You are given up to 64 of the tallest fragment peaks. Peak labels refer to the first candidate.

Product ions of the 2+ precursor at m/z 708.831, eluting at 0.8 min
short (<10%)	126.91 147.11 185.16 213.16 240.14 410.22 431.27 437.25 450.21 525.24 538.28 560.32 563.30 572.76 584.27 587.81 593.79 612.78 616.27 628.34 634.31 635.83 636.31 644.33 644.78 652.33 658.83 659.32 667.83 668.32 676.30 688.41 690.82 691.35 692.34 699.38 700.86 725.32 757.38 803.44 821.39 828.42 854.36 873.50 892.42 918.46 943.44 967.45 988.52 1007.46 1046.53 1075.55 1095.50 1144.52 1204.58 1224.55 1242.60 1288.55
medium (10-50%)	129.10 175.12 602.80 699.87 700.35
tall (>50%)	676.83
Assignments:
ion	m/z
precursor-64(2+)	676.83
y1	175.12
y7	892.42
y8-64	943.44
y7-64	828.42
b5	525.24
y11-64(2+)	612.78
y11(2+)	644.78
y8	1007.46
b4	410.22
y9(2+)	572.76
y5	692.34
y6	821.39
y6-64	757.38
y10(2+)	616.27
b7	725.32
y3	450.21
b8	854.36
y9	1144.52
y10-64(2+)	584.27
b10	1095.50
b11-18	1224.55
b9	967.45
y11	1288.55
y4	563.30
Putative IDs:
1. KGSHDAEEIQM[Oxidation]R 99%
Theoretical neutral mass: 1415.6463 Da; Explained intensity: 52%; Bonds covered: 11 of 11

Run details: Proteolysis was carried out with trypsin. The technique used to fragment the peptides was HCD.